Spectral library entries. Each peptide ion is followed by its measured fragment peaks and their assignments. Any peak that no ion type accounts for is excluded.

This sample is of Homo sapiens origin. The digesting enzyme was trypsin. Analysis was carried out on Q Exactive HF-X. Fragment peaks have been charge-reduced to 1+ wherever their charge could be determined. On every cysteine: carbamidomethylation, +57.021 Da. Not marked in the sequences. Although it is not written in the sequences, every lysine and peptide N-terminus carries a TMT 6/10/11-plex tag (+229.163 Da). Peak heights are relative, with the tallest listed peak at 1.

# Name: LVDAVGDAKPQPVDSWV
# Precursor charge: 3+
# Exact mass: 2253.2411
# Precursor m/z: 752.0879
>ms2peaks
mz 101.0711 intensity 0.04 Q immonium
mz 159.0921 intensity 0.75 W immonium
mz 230.1709 intensity 1.00 intact tag
mz 304.1664 intensity 0.06 y2
mz 312.1562 intensity 0.19 internal PVD
mz 315.2601 intensity 0.11 a1
mz 343.2551 intensity 0.27 b1
mz 399.1886 intensity 0.10 internal PVDS
mz 442.3238 intensity 0.10 b2
mz 557.3510 intensity 0.33 b3
mz 601.3519 intensity 0.06 internal GDAK
mz 628.3882 intensity 0.28 b4
mz 727.4570 intensity 0.11 b5
mz 899.5056 intensity 0.16 b7
mz 970.5436 intensity 0.05 b8
mz 1299.8070 intensity 0.22 a9
mz 1327.8019 intensity 0.66 b9
mz 1524.9205 intensity 0.10 a11
mz 1552.9147 intensity 0.27 b11
mz 1864.0646 intensity 0.09 b14
END
Certainty: 0.99

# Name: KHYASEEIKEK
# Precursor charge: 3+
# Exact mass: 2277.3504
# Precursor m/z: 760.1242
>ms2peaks
mz 110.0715 intensity 0.01 H immonium
mz 230.1708 intensity 0.18 intact tag
mz 376.2765 intensity 0.05 y1
mz 444.2796 intensity 0.01 b3++
mz 505.3197 intensity 0.03 y2
mz 559.4351 intensity 0.01 a1
mz 587.4296 intensity 0.06 b1
mz 724.4884 intensity 0.01 b2
mz 862.5797 intensity 0.01 y3
mz 887.5444 intensity 0.01 b3
mz 958.5878 intensity 0.01 b4
mz 975.6631 intensity 0.03 y4
mz 1045.6202 intensity 0.01 b5
mz 1104.7063 intensity 0.02 y5
mz 1174.6650 intensity 0.03 b6
mz 1233.7493 intensity 0.01 y6
mz 1303.7067 intensity 0.04 b7
mz 1391.8145 intensity 0.02 y8
mz 1554.8832 intensity 0.03 y9
mz 1691.9410 intensity 0.06 y10
mz 1903.0948 intensity 0.02 b10
mz 2278.3623 intensity 1.00 precursor
END
Certainty: 0.99